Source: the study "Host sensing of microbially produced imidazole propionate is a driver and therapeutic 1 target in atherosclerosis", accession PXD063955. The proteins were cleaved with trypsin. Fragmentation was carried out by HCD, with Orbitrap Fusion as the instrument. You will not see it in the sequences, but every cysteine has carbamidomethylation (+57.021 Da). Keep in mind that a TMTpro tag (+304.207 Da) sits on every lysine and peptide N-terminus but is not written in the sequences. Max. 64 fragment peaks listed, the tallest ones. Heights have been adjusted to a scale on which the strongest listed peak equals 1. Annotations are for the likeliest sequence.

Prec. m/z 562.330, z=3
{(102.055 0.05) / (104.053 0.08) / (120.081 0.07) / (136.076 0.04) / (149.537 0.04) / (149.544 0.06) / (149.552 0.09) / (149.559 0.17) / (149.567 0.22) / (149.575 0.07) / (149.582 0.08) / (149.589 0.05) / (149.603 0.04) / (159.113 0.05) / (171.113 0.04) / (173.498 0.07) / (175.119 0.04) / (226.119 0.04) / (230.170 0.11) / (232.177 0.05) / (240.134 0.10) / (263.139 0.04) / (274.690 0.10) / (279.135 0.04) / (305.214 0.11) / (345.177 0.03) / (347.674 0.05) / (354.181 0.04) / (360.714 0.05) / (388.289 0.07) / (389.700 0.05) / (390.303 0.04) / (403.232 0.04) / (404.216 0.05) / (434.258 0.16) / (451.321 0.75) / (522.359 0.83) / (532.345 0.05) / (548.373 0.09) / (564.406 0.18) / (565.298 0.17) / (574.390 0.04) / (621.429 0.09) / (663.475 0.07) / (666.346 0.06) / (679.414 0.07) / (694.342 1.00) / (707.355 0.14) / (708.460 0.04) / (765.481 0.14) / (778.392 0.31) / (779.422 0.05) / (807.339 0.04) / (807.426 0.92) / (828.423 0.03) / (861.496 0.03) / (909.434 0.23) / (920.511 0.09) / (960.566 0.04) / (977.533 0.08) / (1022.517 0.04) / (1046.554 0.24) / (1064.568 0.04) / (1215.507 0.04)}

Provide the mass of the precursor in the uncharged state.
First m/z − 1.00728, then × 3: 1683.968 Da.

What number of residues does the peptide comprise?
10 residues.

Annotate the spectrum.
102.055 → E immonium
104.053 → M immonium
171.113 → internal LG
305.214 → intact tag
434.258 → b1
451.321 → y1
522.359 → y2
565.298 → b2
621.429 → y3
666.346 → a3
694.342 → b3
708.460 → y4
765.481 → y5
807.426 → b4
920.511 → b5
977.533 → b6
1046.554 → b7-H2O
1064.568 → b7

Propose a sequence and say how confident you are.
1. EMELLGSVAK (0.99)

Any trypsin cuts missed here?
Zero.

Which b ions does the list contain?
b1, b2, b3, b4, b5, b6 and b7.

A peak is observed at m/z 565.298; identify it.
The peak at m/z 565.298 is the ion b2, which here means the first 2 residues (EM), charge 1+.

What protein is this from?
Protein diaphanous homolog 3 (Diaph3, Q9Z207), residues 1145 to 1154.